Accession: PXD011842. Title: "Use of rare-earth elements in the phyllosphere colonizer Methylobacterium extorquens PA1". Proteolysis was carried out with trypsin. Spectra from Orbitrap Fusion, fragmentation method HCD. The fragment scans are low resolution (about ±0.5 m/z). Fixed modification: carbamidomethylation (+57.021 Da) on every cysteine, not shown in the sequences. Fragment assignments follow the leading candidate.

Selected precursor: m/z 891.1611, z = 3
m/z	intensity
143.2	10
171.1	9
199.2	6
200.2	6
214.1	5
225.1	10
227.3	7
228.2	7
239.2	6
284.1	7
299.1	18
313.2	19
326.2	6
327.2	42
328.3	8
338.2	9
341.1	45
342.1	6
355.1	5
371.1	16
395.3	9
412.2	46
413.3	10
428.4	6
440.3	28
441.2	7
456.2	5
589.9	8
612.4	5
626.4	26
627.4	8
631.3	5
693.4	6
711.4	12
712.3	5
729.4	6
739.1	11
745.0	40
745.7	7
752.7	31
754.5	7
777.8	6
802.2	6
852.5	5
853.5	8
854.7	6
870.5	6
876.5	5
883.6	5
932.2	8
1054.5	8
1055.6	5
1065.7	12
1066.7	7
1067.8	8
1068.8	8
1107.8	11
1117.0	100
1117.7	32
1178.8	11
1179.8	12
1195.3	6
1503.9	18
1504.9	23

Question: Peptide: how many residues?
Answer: It has 27 residues.

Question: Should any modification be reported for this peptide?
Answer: None.

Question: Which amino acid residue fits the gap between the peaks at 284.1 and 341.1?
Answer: The spacing of 57.0 matches glycine (G), whose residue mass is 57.0.

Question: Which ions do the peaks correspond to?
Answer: 626.4 (y6+), 754.5 (y7+), 853.5 (y8+), 1065.7 (y10+), 1178.8 (y11+), 589.9 (y11++), 1503.9 (y14+), 752.7 (y14++), 802.2 (y15++), 1067.8 (y21++), 1117.0 (y22++), 745.0 (y22+++), 171.1 (b2+), 284.1 (b3+), 341.1 (b4+), 440.3 (b5+), 1107.8 (y22-H2O++), 143.2 (a2+), 412.2 (a5+), 313.2 (a4+ or b7++), 441.2 (b5+ 13C), 627.4 (y6+ 13C), 1066.7 (y10+ 13C)

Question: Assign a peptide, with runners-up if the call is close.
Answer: GIIGVPSADGTTVPIDLPDVKPGLPSR
Certainty: 99%
Next best: none

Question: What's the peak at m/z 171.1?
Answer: m/z 171.1 corresponds to b2+, i.e. the first 2 residues (GI), charge 1+.

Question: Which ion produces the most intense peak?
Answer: mz=1117.0; ion=y22++; description=the last 22 residues (PSADGTTVPIDLPDVKPGLPSR), charge 2+

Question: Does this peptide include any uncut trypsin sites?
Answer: Zero.